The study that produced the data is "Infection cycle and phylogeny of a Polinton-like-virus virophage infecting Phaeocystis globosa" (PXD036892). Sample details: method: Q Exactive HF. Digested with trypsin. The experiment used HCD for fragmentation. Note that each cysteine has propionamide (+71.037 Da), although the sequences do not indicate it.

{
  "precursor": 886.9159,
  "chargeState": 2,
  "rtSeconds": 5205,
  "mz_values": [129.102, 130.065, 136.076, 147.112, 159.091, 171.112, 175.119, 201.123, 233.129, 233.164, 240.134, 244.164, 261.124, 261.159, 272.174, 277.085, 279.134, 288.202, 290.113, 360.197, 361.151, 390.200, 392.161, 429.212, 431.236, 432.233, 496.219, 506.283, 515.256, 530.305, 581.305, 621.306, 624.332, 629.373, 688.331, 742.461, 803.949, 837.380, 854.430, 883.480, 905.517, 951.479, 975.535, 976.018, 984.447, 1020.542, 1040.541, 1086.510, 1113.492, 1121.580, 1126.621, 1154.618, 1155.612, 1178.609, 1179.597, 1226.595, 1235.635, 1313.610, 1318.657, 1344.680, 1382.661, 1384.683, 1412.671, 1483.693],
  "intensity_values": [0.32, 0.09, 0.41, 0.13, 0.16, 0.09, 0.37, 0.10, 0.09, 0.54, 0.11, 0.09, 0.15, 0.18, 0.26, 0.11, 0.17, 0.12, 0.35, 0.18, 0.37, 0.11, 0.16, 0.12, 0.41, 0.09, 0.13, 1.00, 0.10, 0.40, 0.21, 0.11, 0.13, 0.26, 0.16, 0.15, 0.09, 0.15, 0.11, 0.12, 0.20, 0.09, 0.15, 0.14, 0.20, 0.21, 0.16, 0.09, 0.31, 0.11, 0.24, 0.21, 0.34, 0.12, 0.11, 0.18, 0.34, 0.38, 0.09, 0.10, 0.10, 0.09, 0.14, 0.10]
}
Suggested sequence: SW(+15.99)AVSIEFTDDPHPR
Certainty: likely, 75%
Precursor neutral mass: 1771.817 Da
Ions assigned:
m/z 159.091: imm. W
m/z 175.119: y1
m/z 272.174: y2
m/z 290.113: b2
m/z 361.151: b3
m/z 390.200: internal IEF
m/z 506.283: y4
m/z 621.306: y5
m/z 837.380: y7
m/z 984.447: y8
m/z 1113.492: y9
m/z 1226.595: y10
m/z 1313.610: y11
m/z 1412.671: y12
m/z 1483.693: y13